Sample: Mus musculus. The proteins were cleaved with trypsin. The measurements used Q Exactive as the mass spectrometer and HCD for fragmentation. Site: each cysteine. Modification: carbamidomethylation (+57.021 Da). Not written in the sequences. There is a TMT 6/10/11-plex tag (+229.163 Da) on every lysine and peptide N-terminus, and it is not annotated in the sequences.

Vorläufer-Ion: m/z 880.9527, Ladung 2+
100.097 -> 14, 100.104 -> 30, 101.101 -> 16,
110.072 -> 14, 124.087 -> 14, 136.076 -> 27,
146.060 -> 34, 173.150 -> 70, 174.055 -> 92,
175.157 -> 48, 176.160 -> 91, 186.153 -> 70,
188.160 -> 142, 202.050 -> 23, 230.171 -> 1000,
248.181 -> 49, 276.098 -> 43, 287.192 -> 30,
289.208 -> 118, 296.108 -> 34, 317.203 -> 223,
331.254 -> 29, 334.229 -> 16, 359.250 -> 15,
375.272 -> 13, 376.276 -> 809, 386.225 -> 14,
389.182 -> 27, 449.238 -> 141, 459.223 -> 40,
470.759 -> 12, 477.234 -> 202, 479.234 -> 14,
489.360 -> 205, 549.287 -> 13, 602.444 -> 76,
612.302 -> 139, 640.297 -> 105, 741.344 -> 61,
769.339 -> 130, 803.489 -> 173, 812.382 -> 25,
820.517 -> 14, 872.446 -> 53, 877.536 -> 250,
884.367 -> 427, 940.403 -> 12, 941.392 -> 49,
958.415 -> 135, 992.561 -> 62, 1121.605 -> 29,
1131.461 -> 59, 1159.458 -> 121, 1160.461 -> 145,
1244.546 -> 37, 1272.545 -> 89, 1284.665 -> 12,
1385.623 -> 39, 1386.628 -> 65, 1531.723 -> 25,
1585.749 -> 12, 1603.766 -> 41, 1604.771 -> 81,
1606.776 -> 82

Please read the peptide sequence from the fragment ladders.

For precursor m/z 880.9527 and charge 2+: neutral mass 1759.891 Da.

y ladder as read from the C-terminus, with water plus a proton (19.018) as the base:
y1 376.276: +357.258 = K(+229.16)
y2 489.360: +113.084 = L/I
y3 602.444: +113.084 = L/I
y(n) 820.517: +218.073 = possibly A + M(+15.99), or M + S (order not shown)
y(n) 877.536: +57.019 = G
y(n) 992.561: +115.025 = D
y(n) 1121.605: +129.044 = E
y(n) 1284.665: +163.060 = Y
From the final y ion to the whole peptide (MH+): 476.23 = possibly C(+57.02) + S, after taking off the terminal +229.16 (order not shown)

In the b series, reading runs from the N-terminus and begins at a proton (1.007):
b1 317.203: +316.196 = S with the terminal +229.16
b2 477.234: +160.031 = C(+57.02)
b3 640.297: +163.063 = Y
b4 769.339: +129.042 = E
b5 884.367: +115.028 = D
b6 941.392: +57.025 = G
b(n) 1159.458: +218.066 = possibly A + M(+15.99), or M + S (order not shown)
b(n) 1272.545: +113.087 = L/I
b(n) 1385.623: +113.078 = L/I
Step from the final b ion to the whole peptide (MH+ - H2O): 357.26 = K(+229.16)

Partial sequence: SCYEDG<218.066>LLK. L stands for leucine or isoleucine, which have the same mass.

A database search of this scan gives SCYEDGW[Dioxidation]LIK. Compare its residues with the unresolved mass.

218.066: W[Dioxidation], 218.069 by calculation
The whole peptide comes to 1759.886 Da, against 1759.891 measured.

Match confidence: 90%
Marked peaks: immonium Y (136.08), whole tag (230.17), int GW[Dioxidation] (276.10), a1 (289.21), b1 (317.20), y1-NH3 (359.25), y1 (376.28), int GW[Dioxidation]L (389.18), a2 (449.24), b2-H2O (459.22), b2 (477.23), y2 (489.36), y3 (602.44), a3 (612.30), b3 (640.30), a4 (741.34), b4 (769.34), y4-NH3 (803.49), y4 (820.52), parent-NH3²⁺ (872.45), y5 (877.54), b5 (884.37), b6 (941.39), y6 (992.56), y7 (1121.61), a7 (1131.46), b7 (1159.46), b7+i (1160.46), a8 (1244.55), b8 (1272.55), y8 (1284.67), b9 (1385.62), b9+i (1386.63)